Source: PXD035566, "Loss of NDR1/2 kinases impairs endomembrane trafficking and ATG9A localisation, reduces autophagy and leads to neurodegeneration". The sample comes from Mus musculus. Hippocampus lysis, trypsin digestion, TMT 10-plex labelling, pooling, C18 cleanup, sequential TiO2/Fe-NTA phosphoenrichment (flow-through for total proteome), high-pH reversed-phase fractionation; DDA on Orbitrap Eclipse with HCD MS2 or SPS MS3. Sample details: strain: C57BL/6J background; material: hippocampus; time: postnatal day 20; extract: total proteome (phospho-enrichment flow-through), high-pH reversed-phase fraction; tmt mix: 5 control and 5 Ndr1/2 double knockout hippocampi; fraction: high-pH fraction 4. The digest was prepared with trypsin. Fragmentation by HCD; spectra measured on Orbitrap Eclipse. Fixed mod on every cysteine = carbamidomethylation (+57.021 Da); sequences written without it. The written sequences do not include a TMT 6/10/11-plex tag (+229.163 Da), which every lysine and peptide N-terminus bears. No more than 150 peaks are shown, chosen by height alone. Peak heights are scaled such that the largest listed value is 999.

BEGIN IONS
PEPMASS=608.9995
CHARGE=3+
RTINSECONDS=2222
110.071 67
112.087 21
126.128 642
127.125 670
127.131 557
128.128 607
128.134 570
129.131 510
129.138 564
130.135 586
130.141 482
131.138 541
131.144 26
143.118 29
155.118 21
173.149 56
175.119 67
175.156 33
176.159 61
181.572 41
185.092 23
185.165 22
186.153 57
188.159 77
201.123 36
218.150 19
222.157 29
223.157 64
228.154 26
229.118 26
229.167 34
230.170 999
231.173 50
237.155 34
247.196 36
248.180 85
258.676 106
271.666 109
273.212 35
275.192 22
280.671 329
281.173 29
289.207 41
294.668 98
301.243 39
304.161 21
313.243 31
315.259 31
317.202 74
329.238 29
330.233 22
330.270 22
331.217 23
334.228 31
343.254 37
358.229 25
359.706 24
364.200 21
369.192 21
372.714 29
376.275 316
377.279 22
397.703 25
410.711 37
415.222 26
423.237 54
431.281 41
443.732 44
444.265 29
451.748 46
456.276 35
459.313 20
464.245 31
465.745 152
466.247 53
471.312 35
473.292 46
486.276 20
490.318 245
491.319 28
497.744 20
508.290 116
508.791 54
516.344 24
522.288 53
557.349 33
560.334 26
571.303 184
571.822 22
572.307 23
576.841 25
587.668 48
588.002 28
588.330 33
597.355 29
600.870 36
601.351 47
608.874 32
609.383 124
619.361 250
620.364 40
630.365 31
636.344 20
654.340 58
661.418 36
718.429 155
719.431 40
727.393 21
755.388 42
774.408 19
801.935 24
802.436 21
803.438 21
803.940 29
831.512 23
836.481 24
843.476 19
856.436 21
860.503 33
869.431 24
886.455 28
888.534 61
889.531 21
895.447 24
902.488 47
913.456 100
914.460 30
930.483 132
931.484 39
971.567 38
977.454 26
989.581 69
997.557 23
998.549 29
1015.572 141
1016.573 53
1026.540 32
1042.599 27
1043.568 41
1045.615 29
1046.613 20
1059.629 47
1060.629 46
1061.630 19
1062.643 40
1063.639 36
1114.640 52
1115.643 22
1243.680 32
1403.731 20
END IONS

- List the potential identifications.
  SRDM(+15.99)TTGIVENK
Estimated confidence: very strong
Next best: none found

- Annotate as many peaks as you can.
  imm. R-NH3: 112.087
reporter: 126.128
reporter: 127.125
reporter: 127.131
reporter: 128.128
reporter: 128.134
reporter: 129.131
reporter: 129.138
reporter: 130.135
reporter: 130.141
reporter: 131.138
reporter: 131.144
intact tag: 230.170
intact tag M+1: 231.173
b2++: 237.155
a1: 289.207
b3++: 294.668
b1: 317.202
y1: 376.275
y1 M+1: 377.279
b2-NH3: 456.276
y2-NH3: 473.292
y2: 490.318
y2 M+1: 491.319
b7++: 497.744
a3: 560.334
b3-NH3: 571.303
b3-NH3 M+1: 572.307
prec-CH4SO+++: 587.668
prec-CH4SO+++ M+1: 588.002
b3: 588.330
y3-H2O: 601.351
y3: 619.361
y3 M+1: 620.364
y4: 718.429
y4 M+1: 719.431
y5: 831.512
y6: 888.534
y6 M+1: 889.531
b7-CH4SO: 930.483
b7-CH4SO M+1: 931.484
y7-H2O: 971.567
b7-NH3: 977.454
y7: 989.581
b8-CH4SO: 1043.568

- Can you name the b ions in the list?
  b1, b2, b3 and b7.

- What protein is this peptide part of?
  Guanine nucleotide-binding protein G(z) subunit alpha (Gnaz, O70443), residues 178 to 189.

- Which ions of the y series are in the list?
  y1, y2, y3, y4, y5, y6 and y7.

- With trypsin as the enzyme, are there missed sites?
  1, after R2.